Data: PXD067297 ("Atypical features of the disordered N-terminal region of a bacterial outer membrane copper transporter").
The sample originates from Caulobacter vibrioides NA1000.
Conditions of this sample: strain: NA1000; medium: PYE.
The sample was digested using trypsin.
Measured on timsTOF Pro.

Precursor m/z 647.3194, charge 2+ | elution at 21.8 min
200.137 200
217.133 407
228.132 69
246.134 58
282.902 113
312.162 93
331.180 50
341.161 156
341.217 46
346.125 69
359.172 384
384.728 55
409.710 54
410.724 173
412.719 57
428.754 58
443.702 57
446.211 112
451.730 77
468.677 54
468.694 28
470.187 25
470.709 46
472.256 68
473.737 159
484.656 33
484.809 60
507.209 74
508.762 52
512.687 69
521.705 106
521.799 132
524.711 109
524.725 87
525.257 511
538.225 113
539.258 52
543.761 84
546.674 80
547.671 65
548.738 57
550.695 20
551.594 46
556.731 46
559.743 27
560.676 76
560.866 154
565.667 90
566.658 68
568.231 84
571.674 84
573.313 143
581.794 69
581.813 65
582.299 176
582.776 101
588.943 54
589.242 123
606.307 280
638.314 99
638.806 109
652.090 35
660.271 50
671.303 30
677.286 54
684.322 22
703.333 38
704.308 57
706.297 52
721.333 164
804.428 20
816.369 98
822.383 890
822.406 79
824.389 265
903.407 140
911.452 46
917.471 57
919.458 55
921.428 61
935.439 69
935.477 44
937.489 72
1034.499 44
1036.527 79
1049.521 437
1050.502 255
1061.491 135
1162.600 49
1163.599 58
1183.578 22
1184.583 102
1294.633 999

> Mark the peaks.
mz,ion
217.13,a2
331.18,a3
341.16,b3-H2O
341.22,INL internal
346.13,TDE internal
359.17,b3
472.26,b4
525.26,y9 2+
573.31,b5
581.79,y10 2+
606.31,y5
638.31,precursor-H2O 2+
638.81,precursor-NH3 2+
671.30,b6-NH3
703.33,y6-H2O
704.31,y6-NH3
721.33,y6
822.38,y7
917.47,y8-H2O
935.48,y8
1049.52,y9
1162.60,y10
1163.60,y10 isotope

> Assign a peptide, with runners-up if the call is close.
MINLTDEKDSK
Confidence in the match: 0.99

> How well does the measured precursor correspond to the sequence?
The theoretical m/z is 647.3214, which gives an error of -3.1 ppm.

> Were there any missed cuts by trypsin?
Cleavage was missed after K8, for a total of 1.

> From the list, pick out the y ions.
y5, y6, y7, y8, y9 and y10.